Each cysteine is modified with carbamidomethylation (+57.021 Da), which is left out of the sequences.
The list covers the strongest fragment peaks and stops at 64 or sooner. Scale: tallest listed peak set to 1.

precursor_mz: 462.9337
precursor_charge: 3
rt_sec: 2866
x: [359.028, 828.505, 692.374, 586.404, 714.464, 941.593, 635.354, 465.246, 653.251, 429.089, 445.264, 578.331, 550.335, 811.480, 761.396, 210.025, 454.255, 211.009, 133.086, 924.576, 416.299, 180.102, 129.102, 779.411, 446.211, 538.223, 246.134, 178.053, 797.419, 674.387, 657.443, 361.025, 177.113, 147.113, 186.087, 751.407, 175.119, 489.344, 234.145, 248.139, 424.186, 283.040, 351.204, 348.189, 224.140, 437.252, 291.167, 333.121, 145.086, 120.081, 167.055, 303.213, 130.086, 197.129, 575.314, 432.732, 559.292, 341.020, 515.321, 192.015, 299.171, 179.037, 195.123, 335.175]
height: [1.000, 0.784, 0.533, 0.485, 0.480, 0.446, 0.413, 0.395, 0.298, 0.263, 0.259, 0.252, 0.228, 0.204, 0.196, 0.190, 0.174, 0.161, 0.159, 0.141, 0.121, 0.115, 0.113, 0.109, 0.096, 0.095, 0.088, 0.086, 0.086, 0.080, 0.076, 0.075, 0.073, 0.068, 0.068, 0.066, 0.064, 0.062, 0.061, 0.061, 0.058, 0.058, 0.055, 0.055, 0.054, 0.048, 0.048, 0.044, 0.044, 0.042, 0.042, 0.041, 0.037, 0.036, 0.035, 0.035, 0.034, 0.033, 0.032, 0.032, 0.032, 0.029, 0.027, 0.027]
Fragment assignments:
y1	175.119
y2	303.213
y3	416.299
y5	586.404
y6	657.443
y7	714.464
y8	828.505
y9	941.593
b4	446.211
b5	559.292
y8-NH3	811.480
b2-CH4SO	197.129
GAG internal	186.087
GQI internal	299.171
M(ox)GQ internal	333.121
Candidates:
1. IM(ox)GQINGAGLIKR (prob. 99%)
Mods: oxidation on M2
Calculated mass: 1385.7813 Da
Precursor mass error: -1.5 ppm
Intensity explained: 31%
Bond coverage: 8 of 12
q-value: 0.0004
From protein: Long-chain-fatty-acid--CoA ligase (CHLRE_13g566650v5, A0A2K3CZB0)
Residues: 334-346
Precursor neutral mass: 1385.779 Da
Residues whose order the peaks leave open: I1-Q4, G9-L10

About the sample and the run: Sample species: Chlamydomonas reinhardtii. The sample: material: isolated lipid droplets; treatment: nitrogen starvation; genotype: wild type. Proteins were cut into peptides with trypsin. Acquisition instrument: Q Exactive HF.